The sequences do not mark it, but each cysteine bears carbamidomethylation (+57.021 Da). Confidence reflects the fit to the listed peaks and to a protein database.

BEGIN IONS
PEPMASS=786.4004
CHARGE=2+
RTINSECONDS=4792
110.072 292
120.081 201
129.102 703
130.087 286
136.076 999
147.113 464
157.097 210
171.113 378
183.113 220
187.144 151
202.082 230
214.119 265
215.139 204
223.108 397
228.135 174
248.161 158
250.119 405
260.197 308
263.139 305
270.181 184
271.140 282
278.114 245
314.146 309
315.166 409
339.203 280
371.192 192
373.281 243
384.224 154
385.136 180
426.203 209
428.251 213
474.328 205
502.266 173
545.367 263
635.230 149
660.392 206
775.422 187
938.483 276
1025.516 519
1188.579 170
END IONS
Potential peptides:
1. LGVNYSYDDATLLK | confident
Modified residues: none | Calculated monoisotopic mass: 1570.7879 Da | Precursor error: -1.0 ppm | Intensity explained: 64% | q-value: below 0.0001 | Protein match: Pyrroline-5-carboxylate reductase (proC, Q99TZ0) | Protein's organism: Staphylococcus aureus | Measured neutral mass: 1570.786 Da
Fragment ions: 129.10 y1-18; 130.09 y1-17; 136.08 imm. Y; 147.11 y1; 157.10 internal GV; 171.11 b2; 187.14 internal TL-28; 214.12 internal VN; 215.14 internal TL; 250.12 internal NY-28; 260.20 y2; 270.18 b3; 271.14 internal GVN; 278.11 internal NY; 373.28 y3; 384.22 b4; 474.33 y4; 545.37 y5; 660.39 y6; 775.42 y7; 938.48 y8; 1025.52 y9; 1188.58 y10

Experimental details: The sample was sourced from Staphylococcus aureus. Cells were lysed with lysostaphin and deoxycholate, reduced with TCEP, alkylated with chloroacetamide, precipitated with chloroform-methanol, digested with trypsin and desalted on C18. Analysis was by nanoLC reversed-phase C18 on a Q Exactive HF-X with nano-ESI. Sample conditions: strain: SA191REV (sequence type 239); material: cells; medium: LB. The protease used was trypsin.